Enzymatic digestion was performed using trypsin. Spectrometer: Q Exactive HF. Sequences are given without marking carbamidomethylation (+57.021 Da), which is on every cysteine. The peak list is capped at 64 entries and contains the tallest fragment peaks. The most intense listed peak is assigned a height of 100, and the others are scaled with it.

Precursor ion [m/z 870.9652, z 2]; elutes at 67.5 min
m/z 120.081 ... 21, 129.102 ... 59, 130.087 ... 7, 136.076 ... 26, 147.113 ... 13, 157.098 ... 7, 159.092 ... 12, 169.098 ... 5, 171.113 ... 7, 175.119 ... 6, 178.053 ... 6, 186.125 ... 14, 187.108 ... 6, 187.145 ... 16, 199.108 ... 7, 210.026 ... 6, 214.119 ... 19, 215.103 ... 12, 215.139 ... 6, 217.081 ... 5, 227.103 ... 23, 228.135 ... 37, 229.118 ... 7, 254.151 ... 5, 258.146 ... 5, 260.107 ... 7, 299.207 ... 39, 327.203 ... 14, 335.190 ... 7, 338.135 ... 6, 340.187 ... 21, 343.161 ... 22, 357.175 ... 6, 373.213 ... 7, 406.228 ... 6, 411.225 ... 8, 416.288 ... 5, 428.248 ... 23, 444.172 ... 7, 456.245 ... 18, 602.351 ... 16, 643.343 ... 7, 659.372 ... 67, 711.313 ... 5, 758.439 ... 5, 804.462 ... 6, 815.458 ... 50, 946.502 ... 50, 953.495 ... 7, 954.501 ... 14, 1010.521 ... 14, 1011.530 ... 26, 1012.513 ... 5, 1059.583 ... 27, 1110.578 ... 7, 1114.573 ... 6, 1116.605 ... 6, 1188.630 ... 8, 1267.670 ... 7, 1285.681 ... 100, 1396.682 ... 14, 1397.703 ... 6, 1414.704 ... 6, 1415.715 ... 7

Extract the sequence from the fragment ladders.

A neutral mass of 1739.916 Da follows from the precursor at m/z 870.9652 with charge 2+.

y-ion series, C-terminus onward, starting at 19.018 (water plus a proton):
y1 147.113: +128.095 = K
y3 335.190: +188.077 = a gap, perhaps G + M, or S + T
y4 406.228: +71.038 = A
y6 602.351: +196.123 = a gap, perhaps P + V
y7 659.372: +57.021 = G
y8 758.439: +99.067 = V
y9 815.458: +57.019 = G
y10 946.502: +131.044 = M
y11 1059.583: +113.081 = L/I
y12 1188.630: +129.047 = E
y13 1285.681: +97.051 = P
Delta (MH+ - last y): 455.24 = a gap that this step does not resolve

b series (read from the N-terminus; start 1.007, a proton):
b2 171.113: +170.106 = a gap, perhaps A + V, or G + L/I
b3 228.135: +57.022 = G
b4 327.203: +99.068 = V
b5 456.245: +129.042 = E

Combined: <gap 170.106>GVEPELMGVG<gap 196.123>A<gap 188.077>K. These steps give only the mass of each gap. Any L could be I.

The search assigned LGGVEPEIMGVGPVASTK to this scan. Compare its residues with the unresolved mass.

170.106: LG, 170.106 by calculation
196.123: PV, 196.121 by calculation
188.077: ST, 188.080 by calculation
Peptide mass: 1739.913 Da (calculated).

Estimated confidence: secure
Labelled peaks: {"1285.68": "y13", "659.37": "y7", "129.10": "y1-H2O", "815.46": "y9", "946.50": "y10", "299.21": "a4", "228.14": "b3", "1059.58": "y11", "428.25": "a5", "227.10": "internal EP", "343.16": "internal GGVE", "340.19": "internal PEI", "214.12": "internal GGV", "456.25": "b5", "602.35": "y6", "327.20": "b4", "147.11": "y1", "1188.63": "y12", "643.34": "y13^2+", "157.10": "internal GV", "1267.67": "y13-H2O", "199.11": "internal EP-CO", "229.12": "internal VE", "171.11": "b2", "335.19": "y3", "130.09": "y1-NH3", "1397.70": "y14-NH3", "406.23": "y4", "758.44": "y8", "258.15": "internal VAS", "254.15": "internal VGP"}